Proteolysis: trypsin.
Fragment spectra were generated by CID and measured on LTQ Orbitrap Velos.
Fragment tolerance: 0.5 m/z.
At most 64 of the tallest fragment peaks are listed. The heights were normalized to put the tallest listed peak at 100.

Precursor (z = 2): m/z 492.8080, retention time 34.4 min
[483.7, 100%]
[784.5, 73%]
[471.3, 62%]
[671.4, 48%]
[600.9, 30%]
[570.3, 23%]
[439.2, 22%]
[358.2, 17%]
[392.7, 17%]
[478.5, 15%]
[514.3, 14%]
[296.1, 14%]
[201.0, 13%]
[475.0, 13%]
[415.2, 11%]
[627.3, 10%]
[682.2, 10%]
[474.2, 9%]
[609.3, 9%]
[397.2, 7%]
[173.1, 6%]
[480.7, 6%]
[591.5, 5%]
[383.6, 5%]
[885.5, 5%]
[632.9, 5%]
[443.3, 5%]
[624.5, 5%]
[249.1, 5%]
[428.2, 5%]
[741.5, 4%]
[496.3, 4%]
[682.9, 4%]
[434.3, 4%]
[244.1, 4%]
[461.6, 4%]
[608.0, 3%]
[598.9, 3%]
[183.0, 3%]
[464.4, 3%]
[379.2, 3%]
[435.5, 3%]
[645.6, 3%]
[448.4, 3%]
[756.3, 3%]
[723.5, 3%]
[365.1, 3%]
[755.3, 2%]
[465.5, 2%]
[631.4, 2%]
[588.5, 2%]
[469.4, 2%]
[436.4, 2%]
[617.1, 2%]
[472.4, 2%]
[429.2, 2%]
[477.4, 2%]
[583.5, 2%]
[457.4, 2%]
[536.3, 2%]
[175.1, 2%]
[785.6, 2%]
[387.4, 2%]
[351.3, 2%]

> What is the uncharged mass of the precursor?
That works out to 983.601 Da: (m/z − 1.00728) × 2.

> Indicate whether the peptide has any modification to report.
No, there is none to report.

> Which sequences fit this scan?
1. VTLTVINPK | 0.99

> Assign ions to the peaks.
244.1 [y2] | 358.2 [y3] | 471.3 [y4] | 570.3 [y5] | 671.4 [y6] | 784.5 [y7] | 392.7 [y7²⁺] | 885.5 [y8] | 443.3 [y8²⁺] | 201.0 [b2] | 415.2 [b4] | 514.3 [b5] | 627.3 [b6] | 741.5 [b7] | 183.0 [b2-H2O] | 296.1 [b3-H2O] | 397.2 [b4-H2O] | 496.3 [b5-H2O] | 609.3 [b6-H2O] | 173.1 [a2] | 483.7 [p-H2O²⁺] | 472.4 [y4 iso1] | 785.6 [y7 iso1]

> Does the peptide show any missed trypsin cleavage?
None present.